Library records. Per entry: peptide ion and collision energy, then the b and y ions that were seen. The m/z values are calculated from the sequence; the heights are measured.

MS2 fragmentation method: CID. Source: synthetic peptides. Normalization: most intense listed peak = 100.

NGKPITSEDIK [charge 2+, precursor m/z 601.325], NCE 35
• 172.072 0.1 (b2)
• 260.197 10.4 (y2)
• 300.167 4.0 (b3)
• 375.224 1.4 (y3)
• 397.219 0.4 (b4)
• 403.219 0.1 (y7²⁺)
• 451.745 1.6 (y8²⁺)
• 471.730 0.9 (b9²⁺)
• 504.266 0.3 (y4)
• 510.303 1.5 (b5)
• 515.793 9.4 (y9²⁺)
• 528.272 0.5 (b10²⁺)
• 544.303 3.9 (y10²⁺)
• 591.298 2.1 (y5)
• 611.351 0.5 (b6)
• 692.346 3.0 (y6)
• 698.383 0.3 (b7)
• 805.430 1.4 (y7)
• 827.426 1.2 (b8)
• 902.483 100.0 (y8)
• 942.453 21.1 (b9)
• 1030.578 0.3 (y9)
• 1055.537 3.4 (b10)
• 1087.599 0.1 (y10)

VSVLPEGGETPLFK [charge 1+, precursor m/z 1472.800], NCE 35
• 407.265 0.1 (y3)
• 496.313 0.3 (b5)
• 504.318 18.4 (y4)
• 605.366 14.9 (y5)
• 625.356 1.7 (b6)
• 682.377 0.9 (b7)
• 734.408 2.2 (y6)
• 739.398 2.2 (b8)
• 791.430 5.7 (y7)
• 848.451 27.7 (y8)
• 868.441 2.4 (b9)
• 969.489 8.0 (b10)
• 977.494 1.9 (y9)
• 1066.542 1.2 (b11)
• 1074.547 100.0 (y10)
• 1179.626 4.9 (b12)
• 1187.631 21.3 (y11)
• 1286.699 9.5 (y12)
• 1326.694 12.5 (b13)
• 1373.731 4.9 (y13)

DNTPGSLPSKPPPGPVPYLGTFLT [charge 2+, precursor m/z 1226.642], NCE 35
• 380.218 0.1 (y3)
• 428.178 0.5 (b4)
• 481.266 0.4 (y4)
• 485.199 0.6 (b5)
• 538.287 0.9 (y5)
• 572.231 0.7 (b6)
• 596.304 0.3 (b12²⁺)
• 651.371 8.9 (y6)
• 673.341 1.3 (b14²⁺)
• 685.315 16.2 (b7)
• 721.867 0.4 (b15²⁺)
• 771.402 1.0 (b16²⁺)
• 782.368 0.5 (b8)
• 792.445 6.3 (y15²⁺)
• 814.435 1.3 (y7)
• 869.400 3.1 (b9)
• 884.488 14.2 (y17²⁺)
• 911.487 42.1 (y8)
• 941.030 6.8 (y18²⁺)
• 958.002 2.5 (b19²⁺)
• 984.546 2.2 (y19²⁺)
• 986.512 2.5 (b20²⁺)
• 997.495 16.1 (b10)
• 1010.556 1.7 (y9)
• 1037.036 3.8 (b21²⁺)
• 1061.583 100.0 (y21²⁺)
• 1094.548 9.0 (b11)
• 1107.609 9.3 (y10)
• 1110.570 16.3 (b22²⁺)
• 1112.107 11.7 (y22²⁺)
• 1164.630 2.7 (y11)
• 1167.112 37.5 (b23²⁺)
• 1169.128 13.2 (y23²⁺)
• 1191.600 2.3 (b12)
• 1261.683 6.2 (y12)
• 1288.653 1.2 (b13)
• 1345.675 4.5 (b14)
• 1358.735 6.6 (y13)
• 1442.727 0.6 (b15)
• 1455.788 93.1 (y14)
• 1541.796 42.7 (b16)
• 1583.883 5.1 (y15)
• 1638.849 0.6 (b17)
• 1670.915 1.4 (y16)
• 1767.968 46.3 (y17)
• 1801.912 6.2 (b18)
• 1881.052 2.0 (y18)
• 1914.996 3.5 (b19)
• 1972.017 0.8 (b20)

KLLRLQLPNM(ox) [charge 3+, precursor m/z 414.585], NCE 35
• 166.053 7.0 (y1)
• 242.186 0.3 (b2)
• 256.189 0.1 (b4²⁺)
• 280.096 0.8 (y2)
• 312.731 0.4 (b5²⁺)
• 355.270 0.2 (b3)
• 377.149 6.9 (y3)
• 433.303 42.9 (b7²⁺)
• 481.829 6.0 (b8²⁺)
• 490.233 2.8 (y4)
• 500.784 0.3 (y8²⁺)
• 511.371 0.2 (b4)
• 538.851 100.0 (b9²⁺)
• 557.326 2.1 (y9²⁺)
• 618.292 0.1 (y5)
• 624.456 1.0 (b5)
• 731.376 0.1 (y6)
• 752.514 0.2 (b6)
• 865.598 0.3 (b7)
• 962.651 0.1 (b8)

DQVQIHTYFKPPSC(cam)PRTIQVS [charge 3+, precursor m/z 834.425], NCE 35
• 244.093 3.5 (b2)
• 333.177 0.6 (y3)
• 343.161 4.3 (b3)
• 352.208 0.4 (y6²⁺)
• 361.185 0.5 (b6²⁺)
• 446.261 0.2 (y4)
• 471.220 4.7 (b4)
• 493.241 0.5 (b8²⁺)
• 524.266 0.3 (y9²⁺)
• 547.309 0.2 (y5)
• 572.793 2.4 (y10²⁺)
• 584.304 5.8 (b5)
• 621.319 100.0 (y11²⁺)
• 630.822 0.9 (b10²⁺)
• 679.349 6.3 (b11²⁺)
• 685.366 10.5 (y12²⁺)
• 703.410 2.0 (y6)
• 721.363 8.9 (b6)
• 727.875 2.0 (b12²⁺)
• 758.901 3.8 (y13²⁺)
• 771.391 2.0 (b13²⁺)
• 800.462 9.9 (y7)
• 822.410 10.5 (b7)
• 840.432 1.5 (y14²⁺)
• 851.406 1.9 (b14²⁺)
• 890.956 17.7 (y15²⁺)
• 959.486 53.4 (y16²⁺)
• 960.493 19.9 (y8)
• 977.983 1.0 (b16²⁺)
• 985.474 7.3 (b8)
• 1016.028 10.0 (y17²⁺)
• 1028.507 2.1 (b17²⁺)
• 1047.525 3.8 (y9)
• 1080.057 17.9 (y18²⁺)
• 1085.049 3.7 (b18²⁺)
• 1129.591 14.3 (y19²⁺)
• 1132.542 13.6 (b9)
• 1144.578 14.1 (y10)
• 1149.078 9.8 (b19²⁺)
• 1193.620 0.2 (y20²⁺)
• 1198.613 3.4 (b20²⁺)
• 1241.631 30.1 (y11)
• 1260.637 18.2 (b10)
• 1357.690 0.1 (b11)
• 1369.726 1.1 (y12)
• 1454.743 0.1 (b12)
• 1516.794 0.6 (y13)
• 1541.775 0.1 (b13)
• 1679.857 0.1 (y14)
• 1701.805 0.1 (b14)
• 1780.905 0.1 (y15)

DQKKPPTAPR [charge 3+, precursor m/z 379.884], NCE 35
• 172.108 0.9 (y3²⁺)
• 175.119 5.6 (y1)
• 244.093 30.8 (b2)
• 250.645 1.7 (b4²⁺)
• 271.158 7.9 (y5²⁺)
• 272.172 14.6 (y2)
• 319.685 85.4 (y6²⁺)
• 343.209 19.6 (y3)
• 347.698 18.4 (b6²⁺)
• 372.188 6.3 (b3)
• 383.732 4.2 (y7²⁺)
• 398.222 10.6 (b7²⁺)
• 444.257 16.7 (y4)
• 447.780 100.0 (y8²⁺)
• 482.267 7.9 (b9²⁺)
• 500.283 8.9 (b4)
• 511.809 4.9 (y9²⁺)
• 541.309 25.1 (y5)
• 597.336 2.4 (b5)
• 638.362 19.9 (y6)
• 694.388 0.3 (b6)
• 766.457 0.5 (y7)

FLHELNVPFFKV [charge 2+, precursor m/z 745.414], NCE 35
• 246.181 10.6 (y2)
• 261.160 1.2 (b2)
• 393.250 7.8 (y3)
• 398.219 16.0 (b3)
• 475.758 2.4 (b8²⁺)
• 482.287 0.5 (y8²⁺)
• 527.261 12.6 (b4)
• 540.318 2.7 (y4)
• 549.293 1.8 (b9²⁺)
• 615.338 100.0 (y10²⁺)
• 622.827 5.3 (b10²⁺)
• 637.371 71.1 (y5)
• 640.345 17.0 (b5)
• 686.874 11.7 (b11²⁺)
• 736.439 38.8 (y6)
• 754.388 6.0 (b6)
• 850.482 13.7 (y7)
• 853.457 73.1 (b7)
• 950.509 2.4 (b8)
• 963.566 18.5 (y8)
• 1092.609 19.2 (y9)
• 1097.578 11.4 (b9)
• 1229.668 4.1 (y10)
• 1244.646 24.8 (b10)
• 1372.741 0.2 (b11)

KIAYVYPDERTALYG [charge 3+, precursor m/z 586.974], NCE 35
• 239.103 6.4 (y2)
• 242.186 0.7 (b2)
• 288.181 0.9 (b5²⁺)
• 313.223 0.2 (b3)
• 352.187 1.8 (y3)
• 369.713 1.7 (b6²⁺)
• 405.211 0.3 (y7²⁺)
• 418.239 0.5 (b7²⁺)
• 423.224 0.2 (y4)
• 475.753 0.6 (b8²⁺)
• 476.287 0.2 (b4)
• 511.251 20.2 (y9²⁺)
• 524.271 0.7 (y5)
• 540.274 1.6 (b9²⁺)
• 575.355 6.5 (b5)
• 592.783 0.2 (y10²⁺)
• 618.325 2.2 (b10²⁺)
• 668.848 1.7 (b11²⁺)
• 680.373 0.5 (y6)
• 704.367 9.4 (b12²⁺)
• 723.849 0.7 (y12²⁺)
• 738.419 7.6 (b6)
• 759.367 0.7 (y13²⁺)
• 760.909 100.0 (b13²⁺)
• 809.415 0.3 (y7)
• 815.909 1.5 (y14²⁺)
• 835.471 0.4 (b7)
• 842.441 14.4 (b14²⁺)
• 924.442 0.6 (y8)
• 950.498 0.5 (b8)
• 1021.495 3.0 (y9)
• 1079.541 0.1 (b9)